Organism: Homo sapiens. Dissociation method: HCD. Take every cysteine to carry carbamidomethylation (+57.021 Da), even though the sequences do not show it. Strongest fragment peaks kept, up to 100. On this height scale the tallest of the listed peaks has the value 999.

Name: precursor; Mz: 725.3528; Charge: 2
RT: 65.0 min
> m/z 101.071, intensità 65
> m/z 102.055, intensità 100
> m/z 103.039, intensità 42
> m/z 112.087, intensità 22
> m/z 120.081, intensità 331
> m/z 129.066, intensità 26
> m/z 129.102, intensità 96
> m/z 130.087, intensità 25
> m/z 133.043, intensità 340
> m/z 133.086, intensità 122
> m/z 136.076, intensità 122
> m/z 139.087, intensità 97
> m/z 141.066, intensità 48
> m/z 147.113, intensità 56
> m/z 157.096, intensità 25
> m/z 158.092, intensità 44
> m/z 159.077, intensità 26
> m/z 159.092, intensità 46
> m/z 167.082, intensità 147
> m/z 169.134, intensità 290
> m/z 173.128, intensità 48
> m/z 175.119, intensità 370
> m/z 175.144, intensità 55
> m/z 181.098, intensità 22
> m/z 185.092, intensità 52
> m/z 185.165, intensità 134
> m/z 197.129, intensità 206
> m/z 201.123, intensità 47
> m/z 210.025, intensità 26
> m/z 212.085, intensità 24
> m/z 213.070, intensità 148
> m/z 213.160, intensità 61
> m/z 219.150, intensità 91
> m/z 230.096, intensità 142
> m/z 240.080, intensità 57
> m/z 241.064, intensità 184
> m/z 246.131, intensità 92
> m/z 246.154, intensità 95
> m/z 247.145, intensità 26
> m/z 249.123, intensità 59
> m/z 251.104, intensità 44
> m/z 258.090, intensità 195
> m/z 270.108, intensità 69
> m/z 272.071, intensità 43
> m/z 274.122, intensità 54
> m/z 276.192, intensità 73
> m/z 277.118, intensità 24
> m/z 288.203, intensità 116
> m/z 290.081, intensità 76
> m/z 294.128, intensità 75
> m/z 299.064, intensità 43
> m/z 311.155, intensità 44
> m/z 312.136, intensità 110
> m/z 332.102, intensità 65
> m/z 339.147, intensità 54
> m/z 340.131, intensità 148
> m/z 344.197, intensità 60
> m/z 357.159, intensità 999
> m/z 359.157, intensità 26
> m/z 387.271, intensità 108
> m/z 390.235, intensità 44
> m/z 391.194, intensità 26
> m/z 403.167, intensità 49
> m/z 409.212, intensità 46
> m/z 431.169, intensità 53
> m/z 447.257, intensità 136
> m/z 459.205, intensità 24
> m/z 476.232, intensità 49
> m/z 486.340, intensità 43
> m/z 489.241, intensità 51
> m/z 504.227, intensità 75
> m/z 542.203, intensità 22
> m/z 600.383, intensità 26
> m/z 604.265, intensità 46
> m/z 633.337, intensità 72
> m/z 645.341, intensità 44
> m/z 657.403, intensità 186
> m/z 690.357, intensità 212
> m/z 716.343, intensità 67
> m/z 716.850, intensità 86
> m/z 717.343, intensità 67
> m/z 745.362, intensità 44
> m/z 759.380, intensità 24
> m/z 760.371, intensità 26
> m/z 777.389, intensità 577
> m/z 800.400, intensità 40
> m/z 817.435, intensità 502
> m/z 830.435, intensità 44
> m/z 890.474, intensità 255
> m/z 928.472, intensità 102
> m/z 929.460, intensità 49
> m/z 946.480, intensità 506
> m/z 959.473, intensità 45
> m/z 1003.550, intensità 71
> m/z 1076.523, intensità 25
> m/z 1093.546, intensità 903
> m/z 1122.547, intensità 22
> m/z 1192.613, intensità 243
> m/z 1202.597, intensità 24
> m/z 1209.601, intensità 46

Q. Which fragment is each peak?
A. 175.119 -> y1, 288.203 -> y2, 387.271 -> y3, 486.340 -> y4, 600.383 -> y5, 657.403 -> y6, 817.435 -> y7, 946.480 -> y8, 1093.546 -> y9, 1192.613 -> y10, 645.341 -> y11(2+), 258.090 -> b2, 357.159 -> b3, 504.227 -> b4, 158.092 -> y1-17, 928.472 -> y8-18, 929.460 -> y8-17, 1076.523 -> y9-17, 240.080 -> b2-18, 339.147 -> b3-18, 133.043 -> a1, 230.096 -> a2, 476.232 -> a4, 716.343 -> prec-18(2+), 169.134 -> internal PV-28, 185.165 -> internal VL-28, 197.129 -> internal PV, 213.160 -> internal VL, 219.150 -> internal VF-28, 247.145 -> internal VF, 249.123 -> internal FE-28, 272.071 -> internal EC-18, 277.118 -> internal FE, 290.081 -> internal EC, 332.102 -> internal CGN, 344.197 -> internal PVF, 431.169 -> internal CGNV, 102.055 -> immonium E, 112.087 -> immonium R-17, 120.081 -> immonium F, 716.850 -> prec-18(2+) M+1

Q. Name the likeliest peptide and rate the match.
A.
- CPVFECGNVVLR	99%

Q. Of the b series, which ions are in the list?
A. b2, b3 and b4.